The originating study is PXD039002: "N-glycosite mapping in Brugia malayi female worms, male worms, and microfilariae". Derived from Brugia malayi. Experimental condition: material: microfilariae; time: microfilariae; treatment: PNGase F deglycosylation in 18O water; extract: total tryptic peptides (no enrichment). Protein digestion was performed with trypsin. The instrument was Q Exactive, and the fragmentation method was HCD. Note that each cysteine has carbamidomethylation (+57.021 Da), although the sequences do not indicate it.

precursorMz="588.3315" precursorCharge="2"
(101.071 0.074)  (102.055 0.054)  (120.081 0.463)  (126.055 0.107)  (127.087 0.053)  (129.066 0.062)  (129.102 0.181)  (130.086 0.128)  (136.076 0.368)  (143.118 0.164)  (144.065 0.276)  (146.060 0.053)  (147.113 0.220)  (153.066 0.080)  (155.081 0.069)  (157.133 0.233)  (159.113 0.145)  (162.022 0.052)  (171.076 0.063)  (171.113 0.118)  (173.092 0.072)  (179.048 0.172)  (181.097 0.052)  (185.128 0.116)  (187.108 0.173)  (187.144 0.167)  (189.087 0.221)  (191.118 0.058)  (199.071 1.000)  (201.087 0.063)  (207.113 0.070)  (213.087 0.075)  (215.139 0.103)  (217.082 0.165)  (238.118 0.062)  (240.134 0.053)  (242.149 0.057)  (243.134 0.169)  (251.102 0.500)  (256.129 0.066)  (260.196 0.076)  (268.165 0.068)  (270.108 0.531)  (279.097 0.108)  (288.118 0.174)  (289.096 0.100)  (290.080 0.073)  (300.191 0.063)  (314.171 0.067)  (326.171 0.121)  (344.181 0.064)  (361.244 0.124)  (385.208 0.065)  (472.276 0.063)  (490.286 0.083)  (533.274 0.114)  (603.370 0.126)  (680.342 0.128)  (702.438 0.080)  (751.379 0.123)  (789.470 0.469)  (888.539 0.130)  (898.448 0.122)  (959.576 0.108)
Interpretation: DTAVSVLETLK
Estimated probability: 99%
Alternatives: nothing close
Calculated monoisotopic mass: 1174.6445 Da
Mass error: +3.3 ppm
Matched intensity: 45%
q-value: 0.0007
Observed mass: 1174.648 Da
Interpreted peaks:
- imm(E), 102.055
- y1-H2O, 129.102
- y1-NH3, 130.086
- y1, 147.113
- a2, 189.087
- b2-H2O, 199.071
- b2, 217.082
- y2, 260.196
- b3-H2O, 270.108
- b3, 288.118
- SVL internal, 300.191
- LET-H2O internal, 326.171
- LET internal, 344.181
- y3, 361.244
- y4-H2O, 472.276
- y4, 490.286
- y5, 603.370
- y6, 702.438
- y7, 789.470
- y8, 888.539
- b9-H2O, 898.448
- y9, 959.576